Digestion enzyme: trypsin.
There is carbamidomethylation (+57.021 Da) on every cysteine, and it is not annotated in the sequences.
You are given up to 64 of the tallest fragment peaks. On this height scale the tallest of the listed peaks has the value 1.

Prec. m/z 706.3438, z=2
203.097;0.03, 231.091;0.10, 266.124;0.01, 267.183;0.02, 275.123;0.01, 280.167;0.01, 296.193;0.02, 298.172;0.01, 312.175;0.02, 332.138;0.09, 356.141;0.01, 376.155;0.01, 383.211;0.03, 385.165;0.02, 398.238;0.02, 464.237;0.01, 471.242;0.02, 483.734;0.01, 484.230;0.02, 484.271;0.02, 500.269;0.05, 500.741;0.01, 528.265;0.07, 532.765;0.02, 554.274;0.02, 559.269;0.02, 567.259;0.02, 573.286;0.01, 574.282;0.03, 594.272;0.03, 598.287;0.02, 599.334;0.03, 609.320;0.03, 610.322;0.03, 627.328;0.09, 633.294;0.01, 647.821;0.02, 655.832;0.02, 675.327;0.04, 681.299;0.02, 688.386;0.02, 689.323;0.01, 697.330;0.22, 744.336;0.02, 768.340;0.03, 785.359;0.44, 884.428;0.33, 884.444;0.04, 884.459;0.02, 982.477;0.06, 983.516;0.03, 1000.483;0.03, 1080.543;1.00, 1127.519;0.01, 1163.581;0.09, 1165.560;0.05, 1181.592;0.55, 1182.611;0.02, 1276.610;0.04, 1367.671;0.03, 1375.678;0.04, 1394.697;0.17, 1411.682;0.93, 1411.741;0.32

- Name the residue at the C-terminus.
  Arginine, i.e. R.

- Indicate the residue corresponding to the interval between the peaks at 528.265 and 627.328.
  Spacing 99.063 -> valine (V), residue mass 99.068.

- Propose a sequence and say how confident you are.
  #1 TETPVVSNNSAHR (firm)

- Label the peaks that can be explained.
  y2 +HR 312.175; y3 +A 383.211; y7 785.359; y8 +V 884.428; y10 +PV 1080.543; y11 +T 1181.592; y12++ +E 655.832; b3 +TET 332.138; b5 +PV 528.265; b6 +V 627.328; y5-NH3 567.259; y6-NH3 681.299; y7-NH3 768.340; y9-NH3++ 483.734; y11-H2O 1163.581; b6-H2O 609.320; a5 500.269; a6 599.334; prec-H2O++ 697.330; prec 1411.682; internal PVV 296.193; internal TPV 298.172

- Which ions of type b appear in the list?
  b3, b5 and b6.

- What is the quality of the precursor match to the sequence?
  The deviation from the calculated m/z of 706.3499 is -8.6 ppm.

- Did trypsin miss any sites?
  None present.

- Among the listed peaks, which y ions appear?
  y2, y3, y7, y8, y10, y11 and y12.